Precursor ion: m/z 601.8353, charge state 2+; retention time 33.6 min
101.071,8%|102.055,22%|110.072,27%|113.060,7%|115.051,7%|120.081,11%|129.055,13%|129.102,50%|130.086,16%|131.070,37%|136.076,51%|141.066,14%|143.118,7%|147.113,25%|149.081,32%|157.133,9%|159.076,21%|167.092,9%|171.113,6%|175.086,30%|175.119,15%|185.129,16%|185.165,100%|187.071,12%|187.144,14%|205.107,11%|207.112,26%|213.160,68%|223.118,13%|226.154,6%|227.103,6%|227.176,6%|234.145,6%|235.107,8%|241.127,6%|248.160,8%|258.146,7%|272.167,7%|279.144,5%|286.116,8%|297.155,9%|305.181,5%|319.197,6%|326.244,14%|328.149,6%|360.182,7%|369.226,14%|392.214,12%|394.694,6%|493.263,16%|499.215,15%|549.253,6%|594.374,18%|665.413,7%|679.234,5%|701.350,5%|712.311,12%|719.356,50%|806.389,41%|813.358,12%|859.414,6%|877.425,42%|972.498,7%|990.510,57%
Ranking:
- VILASPETSSAK, high
Modifications: none
Elemental formula: C52H91N13O19
Calculated mass: 1201.6554 Da
Error: +0.5 ppm
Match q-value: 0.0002
Protein: Nuclear receptor subfamily 2 group C member 2 (NR2C2, P49116)
Position in protein: 64-75
Order not fixed by the main ion series: V1-I2, P6-E7, S10-A11
What each peak is:
147.113	y(1)
305.181	y(3)
392.214	y(4)
493.263	y(5)
719.356	y(7)
360.182	y(7) 2+
806.389	y(8)
877.425	y(9)
990.510	y(10)
213.160	b(2)
326.244	b(3)
129.102	y(1)-H2O
130.086	y(1)-NH3
701.350	y(7)-H2O
394.694	y(8)-H2O 2+
859.414	y(9)-H2O
972.498	y(10)-H2O
185.165	a(2)
141.066	internal AS-H2O
157.133	internal LA-CO
159.076	internal AS
185.129	internal LA
227.103	internal PE
227.176	internal IL
328.149	internal PET
102.055	Imm-E

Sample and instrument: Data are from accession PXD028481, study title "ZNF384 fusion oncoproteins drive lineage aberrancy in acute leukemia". organism=Homo sapiens. RIME: chromatin immunoprecipitation on beads, overnight on-bead trypsin digestion plus a second 4 h digest, C18 cleanup; Dionex Ultimate 3000 UHPLC with Q Exactive, top-10 DDA HCD. The protein sample was treated with trypsin for digestion. The instrument in this experiment was Q Exactive; ions were fragmented by HCD.